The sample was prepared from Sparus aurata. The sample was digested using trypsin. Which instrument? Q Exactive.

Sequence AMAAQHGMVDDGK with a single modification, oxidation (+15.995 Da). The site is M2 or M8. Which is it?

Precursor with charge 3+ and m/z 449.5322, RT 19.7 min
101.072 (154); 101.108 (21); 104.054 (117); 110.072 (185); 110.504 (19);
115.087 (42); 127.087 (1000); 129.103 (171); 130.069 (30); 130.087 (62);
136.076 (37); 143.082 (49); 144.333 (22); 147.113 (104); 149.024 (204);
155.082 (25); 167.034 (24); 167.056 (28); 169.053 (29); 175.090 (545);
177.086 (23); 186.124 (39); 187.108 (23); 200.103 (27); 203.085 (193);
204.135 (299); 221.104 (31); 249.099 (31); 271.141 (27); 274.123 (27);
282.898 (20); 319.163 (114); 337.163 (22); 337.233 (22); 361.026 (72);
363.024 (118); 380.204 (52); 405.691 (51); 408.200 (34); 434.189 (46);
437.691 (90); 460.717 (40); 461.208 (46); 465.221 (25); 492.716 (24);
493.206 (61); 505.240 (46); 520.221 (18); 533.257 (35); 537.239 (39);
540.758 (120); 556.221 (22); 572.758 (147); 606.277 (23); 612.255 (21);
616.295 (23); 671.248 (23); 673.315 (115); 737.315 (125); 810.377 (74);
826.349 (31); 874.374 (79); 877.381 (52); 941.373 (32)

The ion evidence from b2 at 203.085, y11++ at 572.758 and y7 at 737.315 matches a modified M8 and not a modification on M2. The answer is M8, corresponding to AMAAQHGM(+15.99)VDDGK.

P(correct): 0.99
Peak assignments:
ion	m/z
a2	175.090
y2	204.135
b2	203.085
immonium H	110.072
y1-H2O	129.103
immonium Q	101.072
y11++	572.758
y7	737.315
y11-CH4SO++	540.758
immonium M	104.054
y7-CH4SO	673.315
y3	319.163
y1	147.113
y8++	437.691
y8	874.374
y8-CH4SO	810.377
y1-NH3	130.087
y9-NH3++	493.206
y8-CH4SO++	405.691
int(AA)	143.082
y10-CH4SO++	505.240
y4	434.189
int(AA-CO)	115.087
y2-H2O	186.124
y10++	537.239
y5	533.257
int(AAQH)	408.200
int(AQ)	200.103
b3	274.123
int(AAQ)	271.141
y9-H2O++	492.716
y6-CH4SO	616.295
y2-NH3	187.108
int(AQH)	337.163
immonium K	101.108